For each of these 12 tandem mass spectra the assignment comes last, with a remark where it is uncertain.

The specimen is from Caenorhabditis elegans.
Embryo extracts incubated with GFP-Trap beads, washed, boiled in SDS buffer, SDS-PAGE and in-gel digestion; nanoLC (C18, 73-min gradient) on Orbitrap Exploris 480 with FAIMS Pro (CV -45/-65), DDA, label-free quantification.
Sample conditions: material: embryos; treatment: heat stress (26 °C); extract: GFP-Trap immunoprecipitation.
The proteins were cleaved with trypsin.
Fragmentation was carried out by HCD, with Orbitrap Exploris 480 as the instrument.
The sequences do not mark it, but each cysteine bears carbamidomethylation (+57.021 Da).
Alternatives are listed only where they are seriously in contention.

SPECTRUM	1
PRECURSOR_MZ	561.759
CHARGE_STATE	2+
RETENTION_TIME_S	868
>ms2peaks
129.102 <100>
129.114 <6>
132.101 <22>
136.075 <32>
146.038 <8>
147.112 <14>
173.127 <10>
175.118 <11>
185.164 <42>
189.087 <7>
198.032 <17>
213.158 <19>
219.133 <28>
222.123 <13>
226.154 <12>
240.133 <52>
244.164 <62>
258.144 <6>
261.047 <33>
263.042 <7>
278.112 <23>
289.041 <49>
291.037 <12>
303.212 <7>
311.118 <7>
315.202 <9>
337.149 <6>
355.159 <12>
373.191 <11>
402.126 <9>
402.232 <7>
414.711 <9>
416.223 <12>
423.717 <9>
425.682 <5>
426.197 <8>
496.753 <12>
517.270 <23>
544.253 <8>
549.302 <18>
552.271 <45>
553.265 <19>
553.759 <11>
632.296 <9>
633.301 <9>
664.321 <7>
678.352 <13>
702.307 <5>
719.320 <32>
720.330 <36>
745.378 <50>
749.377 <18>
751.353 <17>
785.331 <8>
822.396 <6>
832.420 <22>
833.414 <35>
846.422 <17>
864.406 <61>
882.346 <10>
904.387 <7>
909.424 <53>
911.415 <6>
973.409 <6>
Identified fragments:
mz,ion
132.10,y1
219.13,y2
258.14,b2
904.39,b8
240.13,b2-H2O
785.33,b7-H2O
973.41,b9-H2O
Sequences that fit: {"EKEEEGTTSI": "70%", "other": "30%"}
Observed mass: 1121.503 Da

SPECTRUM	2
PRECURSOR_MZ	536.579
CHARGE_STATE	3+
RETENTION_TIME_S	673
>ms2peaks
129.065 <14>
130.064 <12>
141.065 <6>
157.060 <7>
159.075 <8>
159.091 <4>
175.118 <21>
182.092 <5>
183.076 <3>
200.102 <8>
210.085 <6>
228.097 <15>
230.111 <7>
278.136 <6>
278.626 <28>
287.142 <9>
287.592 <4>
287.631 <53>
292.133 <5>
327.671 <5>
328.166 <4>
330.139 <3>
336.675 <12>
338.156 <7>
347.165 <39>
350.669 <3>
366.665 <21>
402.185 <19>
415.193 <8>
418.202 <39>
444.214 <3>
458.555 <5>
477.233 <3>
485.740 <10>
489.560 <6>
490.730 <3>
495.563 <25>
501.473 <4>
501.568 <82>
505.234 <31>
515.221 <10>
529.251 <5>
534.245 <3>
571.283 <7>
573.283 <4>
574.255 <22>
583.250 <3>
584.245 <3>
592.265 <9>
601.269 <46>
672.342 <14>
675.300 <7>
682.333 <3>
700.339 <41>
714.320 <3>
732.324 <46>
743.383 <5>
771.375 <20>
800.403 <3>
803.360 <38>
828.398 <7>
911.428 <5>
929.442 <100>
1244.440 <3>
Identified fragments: -
Sequences that fit: unidentified
Observed mass: 1606.715 Da

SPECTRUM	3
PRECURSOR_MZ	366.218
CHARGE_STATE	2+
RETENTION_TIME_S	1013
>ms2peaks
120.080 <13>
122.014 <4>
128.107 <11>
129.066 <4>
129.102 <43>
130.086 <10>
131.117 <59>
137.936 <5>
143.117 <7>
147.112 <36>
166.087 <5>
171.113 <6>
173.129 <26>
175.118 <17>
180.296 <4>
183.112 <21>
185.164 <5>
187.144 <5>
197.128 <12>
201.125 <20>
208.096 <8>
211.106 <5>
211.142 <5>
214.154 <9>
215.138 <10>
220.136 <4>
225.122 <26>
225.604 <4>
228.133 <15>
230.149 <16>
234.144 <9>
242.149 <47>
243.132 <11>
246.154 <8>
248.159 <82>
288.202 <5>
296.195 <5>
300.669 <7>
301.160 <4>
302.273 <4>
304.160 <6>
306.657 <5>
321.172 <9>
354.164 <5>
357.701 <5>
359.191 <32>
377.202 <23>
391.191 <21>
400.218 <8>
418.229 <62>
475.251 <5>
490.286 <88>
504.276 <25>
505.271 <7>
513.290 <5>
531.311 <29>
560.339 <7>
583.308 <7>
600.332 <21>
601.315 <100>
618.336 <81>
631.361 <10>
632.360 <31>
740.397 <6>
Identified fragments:
mz,ion
147.11,y1
234.14,y2
321.17,y3
418.23,y4
531.31,y5
632.36,y6
201.13,b2
129.10,y1-H2O
130.09,y1-NH3
400.22,y4-H2O
183.11,b2-H2O
296.20,b3-H2O
173.13,a2
357.70,parent-NH3++
Sequences that fit: {"VTLPSSK": "95%"}
PTMs: none; Formula: C32H58N8O11; Cleavages seen: 6 of 6; Observed mass: 730.421 Da; Residues the ladder does not order: none

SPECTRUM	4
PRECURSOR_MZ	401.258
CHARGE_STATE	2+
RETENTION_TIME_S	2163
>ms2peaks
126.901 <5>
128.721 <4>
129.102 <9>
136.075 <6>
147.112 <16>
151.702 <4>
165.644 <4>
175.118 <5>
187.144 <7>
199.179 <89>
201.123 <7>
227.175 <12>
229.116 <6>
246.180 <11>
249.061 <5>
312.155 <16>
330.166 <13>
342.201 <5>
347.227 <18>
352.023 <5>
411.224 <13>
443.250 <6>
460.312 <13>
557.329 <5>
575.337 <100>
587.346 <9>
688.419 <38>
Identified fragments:
mz,ion
147.11,y1
246.18,y2
347.23,y3
460.31,y4
575.34,y5
688.42,y6
227.18,b2
342.20,b3
129.10,y1-H2O
557.33,y5-H2O
199.18,a2
201.12,TV internal
229.12,ID internal
312.16,DIT-H2O internal
330.17,DIT internal
443.25,IDIT internal
Sequences that fit: {"LIDITVK": "95%"}
PTMs: none; Formula: C37H68N8O11; Cleavages seen: 6 of 6; Observed mass: 800.501 Da; Residues the ladder does not order: none

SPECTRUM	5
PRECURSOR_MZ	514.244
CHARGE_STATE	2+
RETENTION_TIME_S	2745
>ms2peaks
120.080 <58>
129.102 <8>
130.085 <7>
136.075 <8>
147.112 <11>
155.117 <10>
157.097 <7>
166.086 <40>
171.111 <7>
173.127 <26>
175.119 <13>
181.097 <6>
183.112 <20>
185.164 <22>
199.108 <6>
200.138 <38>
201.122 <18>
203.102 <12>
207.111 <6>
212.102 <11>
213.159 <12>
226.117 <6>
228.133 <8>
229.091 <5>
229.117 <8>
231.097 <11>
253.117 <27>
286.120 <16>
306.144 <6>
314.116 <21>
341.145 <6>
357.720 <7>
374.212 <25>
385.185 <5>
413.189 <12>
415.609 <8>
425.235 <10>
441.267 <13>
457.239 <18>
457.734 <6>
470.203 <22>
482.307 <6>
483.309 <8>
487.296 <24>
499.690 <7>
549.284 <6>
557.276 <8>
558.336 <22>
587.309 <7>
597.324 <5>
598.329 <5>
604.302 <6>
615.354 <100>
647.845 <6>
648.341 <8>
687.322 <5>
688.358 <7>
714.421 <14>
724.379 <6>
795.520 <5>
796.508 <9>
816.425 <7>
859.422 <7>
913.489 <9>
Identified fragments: -
Sequences that fit: unknown
Observed mass: 1026.473 Da

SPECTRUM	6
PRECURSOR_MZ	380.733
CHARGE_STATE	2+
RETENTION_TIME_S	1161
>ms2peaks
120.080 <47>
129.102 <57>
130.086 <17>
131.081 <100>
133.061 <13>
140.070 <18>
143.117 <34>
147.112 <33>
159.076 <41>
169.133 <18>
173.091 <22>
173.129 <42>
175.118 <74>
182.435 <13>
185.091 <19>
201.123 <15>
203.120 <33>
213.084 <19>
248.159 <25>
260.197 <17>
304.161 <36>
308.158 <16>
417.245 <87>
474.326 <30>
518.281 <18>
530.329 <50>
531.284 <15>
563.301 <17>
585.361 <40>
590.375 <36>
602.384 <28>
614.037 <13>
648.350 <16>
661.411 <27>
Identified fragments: -
Sequences that fit: unidentified
Observed mass: 759.451 Da

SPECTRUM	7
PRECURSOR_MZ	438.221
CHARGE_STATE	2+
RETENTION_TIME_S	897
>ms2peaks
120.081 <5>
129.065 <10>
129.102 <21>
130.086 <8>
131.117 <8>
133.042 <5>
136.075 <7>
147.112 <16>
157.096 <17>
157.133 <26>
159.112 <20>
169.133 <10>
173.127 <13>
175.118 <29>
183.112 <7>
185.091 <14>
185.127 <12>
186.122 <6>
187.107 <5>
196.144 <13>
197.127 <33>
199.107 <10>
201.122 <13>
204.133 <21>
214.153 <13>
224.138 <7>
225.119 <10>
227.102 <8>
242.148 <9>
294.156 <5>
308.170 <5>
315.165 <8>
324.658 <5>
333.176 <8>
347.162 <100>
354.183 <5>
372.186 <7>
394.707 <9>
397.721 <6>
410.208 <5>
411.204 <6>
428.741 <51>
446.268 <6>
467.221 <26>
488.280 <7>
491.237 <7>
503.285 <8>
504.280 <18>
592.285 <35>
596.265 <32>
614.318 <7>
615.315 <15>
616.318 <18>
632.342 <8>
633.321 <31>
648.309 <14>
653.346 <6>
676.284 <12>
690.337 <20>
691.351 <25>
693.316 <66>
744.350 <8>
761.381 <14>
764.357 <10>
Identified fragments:
mz,ion
175.12,y1
491.24,y4
592.29,y5
691.35,y6
394.71,y7++
185.09,b2
157.10,a2
Sequences that fit: {"SPVTNMAR": "80%", "other": "20%"}
Observed mass: 874.427 Da

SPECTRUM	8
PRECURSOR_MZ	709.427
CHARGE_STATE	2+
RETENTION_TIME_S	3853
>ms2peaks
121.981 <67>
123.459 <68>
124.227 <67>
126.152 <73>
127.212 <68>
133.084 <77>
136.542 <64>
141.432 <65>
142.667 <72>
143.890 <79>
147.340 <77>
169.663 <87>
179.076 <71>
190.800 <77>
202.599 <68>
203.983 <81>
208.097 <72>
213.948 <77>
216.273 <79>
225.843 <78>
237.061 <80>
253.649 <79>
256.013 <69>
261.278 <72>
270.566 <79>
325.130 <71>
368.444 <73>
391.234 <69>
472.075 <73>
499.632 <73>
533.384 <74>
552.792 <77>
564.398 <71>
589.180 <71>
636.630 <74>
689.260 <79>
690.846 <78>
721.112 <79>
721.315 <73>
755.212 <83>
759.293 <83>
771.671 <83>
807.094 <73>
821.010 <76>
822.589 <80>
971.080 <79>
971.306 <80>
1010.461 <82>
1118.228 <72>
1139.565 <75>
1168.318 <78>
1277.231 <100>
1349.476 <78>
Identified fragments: -
Sequences that fit: not identified
Observed mass: 1416.839 Da

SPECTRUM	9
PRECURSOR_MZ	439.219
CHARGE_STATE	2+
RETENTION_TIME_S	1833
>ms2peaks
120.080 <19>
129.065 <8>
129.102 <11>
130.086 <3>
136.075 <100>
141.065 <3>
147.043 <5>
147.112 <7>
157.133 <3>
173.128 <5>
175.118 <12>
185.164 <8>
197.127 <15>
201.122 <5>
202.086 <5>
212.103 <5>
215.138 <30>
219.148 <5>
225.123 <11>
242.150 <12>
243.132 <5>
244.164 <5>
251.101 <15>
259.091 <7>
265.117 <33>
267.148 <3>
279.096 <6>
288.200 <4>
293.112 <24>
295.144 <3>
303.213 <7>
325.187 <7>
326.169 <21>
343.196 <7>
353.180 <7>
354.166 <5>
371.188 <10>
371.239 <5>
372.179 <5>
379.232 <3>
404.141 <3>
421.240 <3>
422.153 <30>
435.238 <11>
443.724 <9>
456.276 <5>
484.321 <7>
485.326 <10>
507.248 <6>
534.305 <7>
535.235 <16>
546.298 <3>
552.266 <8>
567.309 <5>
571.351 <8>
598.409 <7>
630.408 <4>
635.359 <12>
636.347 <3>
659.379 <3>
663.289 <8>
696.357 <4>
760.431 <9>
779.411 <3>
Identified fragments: -
Sequences that fit: not identified
Observed mass: 876.423 Da

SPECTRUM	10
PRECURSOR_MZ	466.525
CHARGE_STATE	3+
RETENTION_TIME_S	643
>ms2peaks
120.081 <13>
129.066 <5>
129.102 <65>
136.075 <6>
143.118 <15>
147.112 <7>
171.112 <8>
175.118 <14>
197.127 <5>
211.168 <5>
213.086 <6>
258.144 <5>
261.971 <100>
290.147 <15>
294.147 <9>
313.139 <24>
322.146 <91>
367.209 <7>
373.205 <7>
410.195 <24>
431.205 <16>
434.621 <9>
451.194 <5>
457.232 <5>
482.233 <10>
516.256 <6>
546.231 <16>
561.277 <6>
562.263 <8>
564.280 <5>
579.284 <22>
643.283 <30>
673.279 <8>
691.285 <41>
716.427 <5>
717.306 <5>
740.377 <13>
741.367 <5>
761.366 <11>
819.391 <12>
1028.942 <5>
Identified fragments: -
Sequences that fit: no confident match
Observed mass: 1396.553 Da

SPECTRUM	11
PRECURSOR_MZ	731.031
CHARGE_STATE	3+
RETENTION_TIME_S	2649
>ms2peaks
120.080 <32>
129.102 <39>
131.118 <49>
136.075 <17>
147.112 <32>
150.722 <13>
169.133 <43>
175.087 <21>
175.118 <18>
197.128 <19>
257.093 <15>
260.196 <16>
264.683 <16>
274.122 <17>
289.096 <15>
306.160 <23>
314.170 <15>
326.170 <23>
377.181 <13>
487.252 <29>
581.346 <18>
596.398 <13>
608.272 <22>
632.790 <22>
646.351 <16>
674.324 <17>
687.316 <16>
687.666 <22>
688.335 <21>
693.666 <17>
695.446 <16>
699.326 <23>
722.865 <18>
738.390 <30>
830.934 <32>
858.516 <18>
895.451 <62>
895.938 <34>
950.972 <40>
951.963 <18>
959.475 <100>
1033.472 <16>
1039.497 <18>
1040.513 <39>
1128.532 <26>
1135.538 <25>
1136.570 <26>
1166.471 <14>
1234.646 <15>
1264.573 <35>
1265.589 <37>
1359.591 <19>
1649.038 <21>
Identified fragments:
mz,ion
147.11,y1
260.20,y2
738.39,y12++
830.93,y14++
895.45,y15++
959.48,y16++
1039.50,y17++
274.12,b2
129.10,y1-H2O
950.97,y16-NH3++
699.33,b11-H2O++
Sequences that fit: {"LCQENAWLRDELSSTQIK": "90%"}
PTMs: only the fixed ones; Formula: C93H151N27O32S; Cleavages seen: 7 of 17; Observed mass: 2190.071 Da; Residues the ladder does not order: N5-A6, W7-Q16

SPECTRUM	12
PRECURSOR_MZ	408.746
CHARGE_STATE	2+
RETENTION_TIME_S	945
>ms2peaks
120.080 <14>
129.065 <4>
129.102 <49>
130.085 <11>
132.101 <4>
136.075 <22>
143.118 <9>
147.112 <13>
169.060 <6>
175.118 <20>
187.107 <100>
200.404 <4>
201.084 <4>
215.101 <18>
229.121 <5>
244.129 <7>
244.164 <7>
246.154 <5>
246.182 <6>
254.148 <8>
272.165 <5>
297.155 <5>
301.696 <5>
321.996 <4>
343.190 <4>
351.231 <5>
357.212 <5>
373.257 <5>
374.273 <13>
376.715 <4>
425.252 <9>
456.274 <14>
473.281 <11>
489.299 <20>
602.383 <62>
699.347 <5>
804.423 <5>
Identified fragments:
mz,ion
147.11,y1
246.18,y2
374.27,y3
489.30,y4
602.38,y5
301.70,y5++
351.23,y6++
215.10,b2
129.10,y1-H2O
130.09,y1-NH3
187.11,a2
244.13,DK internal
357.21,IDK internal
Sequences that fit: {"DVIDKVK": "98%"}
PTMs: none; Formula: C36H65N9O12; Cleavages seen: 6 of 6; Observed mass: 815.477 Da; Residues the ladder does not order: none